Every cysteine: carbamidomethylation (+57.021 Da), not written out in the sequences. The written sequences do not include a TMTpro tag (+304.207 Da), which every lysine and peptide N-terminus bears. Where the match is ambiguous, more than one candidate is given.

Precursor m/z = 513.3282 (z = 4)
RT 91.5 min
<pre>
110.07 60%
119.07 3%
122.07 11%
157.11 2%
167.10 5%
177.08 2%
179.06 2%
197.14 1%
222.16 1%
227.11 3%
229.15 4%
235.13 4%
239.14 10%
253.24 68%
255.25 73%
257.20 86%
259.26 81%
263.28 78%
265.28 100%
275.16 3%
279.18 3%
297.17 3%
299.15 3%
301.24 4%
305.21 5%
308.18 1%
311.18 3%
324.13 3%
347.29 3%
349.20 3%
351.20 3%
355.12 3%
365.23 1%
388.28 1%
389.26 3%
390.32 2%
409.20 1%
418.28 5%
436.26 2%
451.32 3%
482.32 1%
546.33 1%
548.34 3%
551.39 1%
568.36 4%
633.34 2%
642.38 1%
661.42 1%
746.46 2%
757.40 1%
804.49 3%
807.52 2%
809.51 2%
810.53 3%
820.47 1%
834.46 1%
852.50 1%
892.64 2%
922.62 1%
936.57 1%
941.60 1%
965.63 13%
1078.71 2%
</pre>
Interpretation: LKDIGHEVVK [0.90]
Theoretical neutral mass: 2049.2768 Da; Precursor error: +3.4 ppm; Matched intensity: 12%; Order not fixed by the main ion series: L1-D3, H6-V9
Fragment annotation:
mz,ion
110.07,immonium H
305.21,whole tag
451.32,y1
568.36,b5²⁺
965.63,b3
1078.71,b4

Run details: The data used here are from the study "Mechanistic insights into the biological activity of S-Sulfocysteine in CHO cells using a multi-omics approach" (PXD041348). The sample was taken from Cricetulus griseus. Conditions of this sample: run type: fraction series; strain: CHO-K1 GS; material: cells; extract: tryptic peptides, high pH reversed-phase fraction; fraction: fraction 3. Proteolytic enzyme: trypsin. The instrument used was timsTOF Pro.